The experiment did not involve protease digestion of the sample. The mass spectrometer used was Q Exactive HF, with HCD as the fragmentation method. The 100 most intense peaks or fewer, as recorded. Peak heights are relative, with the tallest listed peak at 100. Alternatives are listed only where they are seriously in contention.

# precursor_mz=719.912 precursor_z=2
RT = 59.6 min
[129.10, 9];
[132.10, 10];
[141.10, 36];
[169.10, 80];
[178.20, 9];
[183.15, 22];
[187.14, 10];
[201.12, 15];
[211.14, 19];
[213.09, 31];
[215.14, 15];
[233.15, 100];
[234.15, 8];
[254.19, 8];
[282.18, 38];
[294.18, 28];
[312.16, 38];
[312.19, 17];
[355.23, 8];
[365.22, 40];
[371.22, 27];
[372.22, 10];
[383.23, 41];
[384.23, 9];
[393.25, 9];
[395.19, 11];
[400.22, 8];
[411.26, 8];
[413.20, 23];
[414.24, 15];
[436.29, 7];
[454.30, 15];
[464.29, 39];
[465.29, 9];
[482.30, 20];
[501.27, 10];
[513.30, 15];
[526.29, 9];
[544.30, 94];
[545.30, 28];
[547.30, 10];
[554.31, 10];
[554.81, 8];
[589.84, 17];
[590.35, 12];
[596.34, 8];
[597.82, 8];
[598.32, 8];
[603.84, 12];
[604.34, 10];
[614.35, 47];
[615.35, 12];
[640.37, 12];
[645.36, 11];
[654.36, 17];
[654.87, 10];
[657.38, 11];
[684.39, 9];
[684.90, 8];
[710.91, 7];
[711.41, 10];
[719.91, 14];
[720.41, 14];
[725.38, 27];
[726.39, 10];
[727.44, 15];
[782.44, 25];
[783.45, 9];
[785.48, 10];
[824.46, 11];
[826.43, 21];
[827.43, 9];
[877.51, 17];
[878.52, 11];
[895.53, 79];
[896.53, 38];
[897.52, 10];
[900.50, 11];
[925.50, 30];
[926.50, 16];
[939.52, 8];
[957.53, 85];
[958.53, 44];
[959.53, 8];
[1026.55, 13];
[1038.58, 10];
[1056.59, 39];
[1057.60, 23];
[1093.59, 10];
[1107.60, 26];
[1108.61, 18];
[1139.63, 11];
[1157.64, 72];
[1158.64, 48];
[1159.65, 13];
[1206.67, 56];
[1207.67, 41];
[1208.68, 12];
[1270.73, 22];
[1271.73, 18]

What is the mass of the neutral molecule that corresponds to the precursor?
1437.809 Da [(m/z − 1.00728) × 2].

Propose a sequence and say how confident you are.
APITVGDKIPDVTL, 99%

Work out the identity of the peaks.
132.10  y1
141.10  a2
169.10  b2
183.15  PI-CO internal
201.12  TV internal
211.14  PI internal
213.09  PD internal
215.14  y2-H2O
233.15  y2
234.15  y2 isotope
254.19  a3
282.18  b3
294.18  PIT-H2O internal
312.16  PDV internal
312.19  PIT internal
355.23  a4
365.22  b4-H2O
383.23  b4
384.23  b4 isotope
400.22  VGDK internal
411.26  PITV internal
413.20  PDVT internal
414.24  GDKI internal
454.30  a5
464.29  b5-H2O
465.29  b5-H2O isotope
482.30  b5
526.29  y5-H2O
544.30  y5
545.30  y5 isotope
554.31  b11^2+
554.81  b11^2+ isotope
603.84  b12^2+
604.34  b12^2+ isotope
645.36  b13-H2O^2+
654.36  b13^2+
657.38  y6
684.39  y13^2+
684.90  y13^2+ isotope
710.91  p-H2O^2+
711.41  p-H2O^2+ isotope
719.91  p^2+
720.41  p^2+ isotope
782.44  b8
783.45  b8 isotope
785.48  y7
877.51  b9-H2O
878.52  b9-H2O isotope
895.53  b9
896.53  b9 isotope
897.52  b9 2nd isotope
900.50  y8
939.52  y9-H2O
957.53  y9
958.53  y9 isotope
959.53  y9 2nd isotope
1038.58  y10-H2O
1056.59  y10
1057.60  y10 isotope
1107.60  b11
1108.61  b11 isotope
1139.63  y11-H2O
1157.64  y11
1158.64  y11 isotope
1159.65  y11 2nd isotope
1206.67  b12
1207.67  b12 isotope
1208.68  b12 2nd isotope
1270.73  y12
1271.73  y12 isotope

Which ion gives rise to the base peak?
Peak at m/z 233.15, assigned y2: the last 2 residues (TL), charge 1+.